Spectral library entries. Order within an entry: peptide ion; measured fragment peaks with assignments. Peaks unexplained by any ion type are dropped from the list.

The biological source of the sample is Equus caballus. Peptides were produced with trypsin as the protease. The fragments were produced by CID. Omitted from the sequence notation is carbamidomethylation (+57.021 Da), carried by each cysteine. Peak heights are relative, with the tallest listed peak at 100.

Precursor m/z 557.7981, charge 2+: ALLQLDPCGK
147.113, 29 y1
157.134, 20 a2
185.130, 100 b2
204.136, 5 y2
400.198, 17 y7-H2O++
461.217, 30 y4
465.735, 36 y8++
470.258, 14 int(LQLD)
539.351, 7 b5
576.237, 10 y5
654.387, 10 b6
689.335, 30 y6
734.411, 17 b7-NH3
817.399, 11 y7
930.467, 3 y8
Certainty: confident